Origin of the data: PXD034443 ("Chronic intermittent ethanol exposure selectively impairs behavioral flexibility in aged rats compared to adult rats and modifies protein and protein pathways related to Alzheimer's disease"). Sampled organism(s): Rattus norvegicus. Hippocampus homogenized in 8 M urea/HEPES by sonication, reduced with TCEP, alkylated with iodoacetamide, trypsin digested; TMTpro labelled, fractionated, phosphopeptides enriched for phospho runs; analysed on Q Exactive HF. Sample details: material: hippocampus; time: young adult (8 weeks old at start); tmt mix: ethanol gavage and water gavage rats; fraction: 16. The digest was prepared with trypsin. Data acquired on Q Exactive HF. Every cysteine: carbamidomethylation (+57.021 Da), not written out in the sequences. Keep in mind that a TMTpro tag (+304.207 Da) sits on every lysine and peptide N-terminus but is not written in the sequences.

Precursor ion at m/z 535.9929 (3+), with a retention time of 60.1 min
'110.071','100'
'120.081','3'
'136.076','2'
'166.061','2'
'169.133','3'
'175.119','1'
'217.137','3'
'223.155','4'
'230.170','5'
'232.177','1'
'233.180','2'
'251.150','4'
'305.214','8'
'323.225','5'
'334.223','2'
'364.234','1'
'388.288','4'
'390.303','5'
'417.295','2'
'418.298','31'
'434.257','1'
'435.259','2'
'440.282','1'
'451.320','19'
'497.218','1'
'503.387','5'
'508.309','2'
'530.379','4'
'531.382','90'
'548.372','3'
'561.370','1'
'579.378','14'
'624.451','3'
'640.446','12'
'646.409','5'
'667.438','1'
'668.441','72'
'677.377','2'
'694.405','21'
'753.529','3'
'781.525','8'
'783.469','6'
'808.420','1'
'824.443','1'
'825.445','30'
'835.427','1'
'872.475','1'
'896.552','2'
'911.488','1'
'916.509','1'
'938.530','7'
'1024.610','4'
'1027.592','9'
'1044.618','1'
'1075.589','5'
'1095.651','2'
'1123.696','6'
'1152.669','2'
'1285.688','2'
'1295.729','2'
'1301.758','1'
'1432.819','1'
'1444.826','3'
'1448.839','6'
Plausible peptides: {"LIHIMDQK": "high"}
Modified residues: only the fixed ones
Chemical formula: C60[13C]14H126N14[15N]4O18S
Calculated mass: 1604.9569 Da
Precursor mass error: -0.0 ppm
Intensity explained: 81%
Cleavages seen: 7 of 7
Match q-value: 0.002
Observed mass: 1604.957 Da
Peptide ends: one end was not made by the enzyme
Matched peaks:
110.07 → imm(H)
223.16 → internal IH-CO
251.15 → internal IH
305.21 → intact tag
364.23 → internal IHI
390.30 → a1
418.30 → b1
451.32 → y1
497.22 → internal HIMD
503.39 → a2
531.38 → b2
561.37 → y2-H2O
579.38 → y2
640.45 → a3
668.44 → b3
677.38 → y3-NH3
694.41 → y3
753.53 → a4
781.53 → b4
808.42 → y4-NH3
825.45 → y4
938.53 → y5
1027.59 → b6
1075.59 → y6